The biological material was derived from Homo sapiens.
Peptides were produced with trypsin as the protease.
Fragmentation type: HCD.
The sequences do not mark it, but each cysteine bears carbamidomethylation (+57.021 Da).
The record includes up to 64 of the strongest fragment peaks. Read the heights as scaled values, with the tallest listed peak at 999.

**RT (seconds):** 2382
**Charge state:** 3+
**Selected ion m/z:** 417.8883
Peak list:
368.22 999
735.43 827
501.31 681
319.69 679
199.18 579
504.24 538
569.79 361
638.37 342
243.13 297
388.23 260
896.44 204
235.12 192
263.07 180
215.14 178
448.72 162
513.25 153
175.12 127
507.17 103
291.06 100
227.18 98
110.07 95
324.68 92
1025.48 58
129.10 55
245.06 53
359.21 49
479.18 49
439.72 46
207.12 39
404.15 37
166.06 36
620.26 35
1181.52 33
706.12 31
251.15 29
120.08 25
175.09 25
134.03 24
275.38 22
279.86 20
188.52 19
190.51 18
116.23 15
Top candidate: LLECPHLNVR as its M+1 isotope - 0.60; alternatively LLECPHLN(+0.98)VR - 0.30
The 1 Da shift has two readings: isotope or deamidation.
Protein: Importin-4 (IPO4, Q8TEX9); Protein's organism: Homo sapiens; Precursor neutral mass: 1250.643 Da (M+1 peak)
Marked peaks for the first candidate:
175.12	y1 +R
388.23	y3 +NV
501.31	y4 +L
638.37	y5 +H
319.69	y5++
735.43	y6 +P
368.22	y6++
227.18	b2 +LL
504.24	y8-NH3++
199.18	a2
207.12	internal PH-CO
215.14	internal LE-CO
235.12	internal PH
243.13	internal LE
251.15	internal HL
110.07	immonium H